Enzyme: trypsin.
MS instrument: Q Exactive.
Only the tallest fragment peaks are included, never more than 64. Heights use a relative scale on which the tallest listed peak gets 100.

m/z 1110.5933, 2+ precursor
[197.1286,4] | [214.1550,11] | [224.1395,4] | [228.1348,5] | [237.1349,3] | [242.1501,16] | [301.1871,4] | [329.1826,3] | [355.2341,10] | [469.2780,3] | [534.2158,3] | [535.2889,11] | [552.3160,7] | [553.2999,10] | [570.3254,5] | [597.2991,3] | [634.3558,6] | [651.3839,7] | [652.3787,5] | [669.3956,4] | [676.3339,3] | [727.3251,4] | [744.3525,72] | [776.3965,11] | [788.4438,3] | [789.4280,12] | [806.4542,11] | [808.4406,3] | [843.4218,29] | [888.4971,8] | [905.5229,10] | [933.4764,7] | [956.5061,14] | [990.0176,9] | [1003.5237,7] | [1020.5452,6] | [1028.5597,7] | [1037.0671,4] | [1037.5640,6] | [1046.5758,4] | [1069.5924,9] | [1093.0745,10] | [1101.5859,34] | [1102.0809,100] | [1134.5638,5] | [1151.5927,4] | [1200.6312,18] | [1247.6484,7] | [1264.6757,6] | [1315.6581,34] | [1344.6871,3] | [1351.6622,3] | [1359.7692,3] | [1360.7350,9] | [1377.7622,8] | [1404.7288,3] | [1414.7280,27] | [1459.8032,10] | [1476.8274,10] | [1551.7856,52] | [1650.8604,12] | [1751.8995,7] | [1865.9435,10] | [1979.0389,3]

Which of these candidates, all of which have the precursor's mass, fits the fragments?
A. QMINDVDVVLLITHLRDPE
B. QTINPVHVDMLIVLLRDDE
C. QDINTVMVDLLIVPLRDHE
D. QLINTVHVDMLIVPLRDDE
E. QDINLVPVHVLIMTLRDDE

Candidate D: QLINTVHVDMLIVPLRDDE.

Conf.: 99%
Peak assignments: y_4 534.22; y_6 744.35; y_7 843.42; y_8 956.51; y_9 1069.59; y_10 1200.63; y_11 1315.66; y_12 1414.73; y_13 1551.79; y_13^2 776.40; y_14 1650.86; y_15 1751.90; y_16 1865.94; y_16^2 933.48; y_17 1979.04; y_17^2 990.02; b_2 242.15; b_3 355.23; b_4 469.28; b_5 570.33; b_6 669.40; b_7 806.45; b_8 905.52; b_9 1020.55; b_10 1151.59; b_11 1264.68; b_12 1377.76; b_13 1476.83; b_18^2 1037.07; y_6-NH3 727.33; y_18-H2O^2 1037.56; b_2-H2O 224.14; b_5-H2O 552.32; b_5-NH3 553.30; b_6-H2O 651.38; b_7-H2O 788.44; b_7-NH3 789.43; b_8-NH3 888.50; b_9-NH3 1003.52; b_10-NH3 1134.56; b_11-NH3 1247.65; b_12-NH3 1360.74; b_13-NH3 1459.80; b_18-NH3^2 1028.56; a_2 214.16; p-H2O^2 1101.59; p-NH3^2 1102.08; int(VP) 197.13; int(IN) 228.13; int(VH) 237.13; int(INT) 329.18; int(PLRDD) 597.30; b_6-H2O M+1 652.38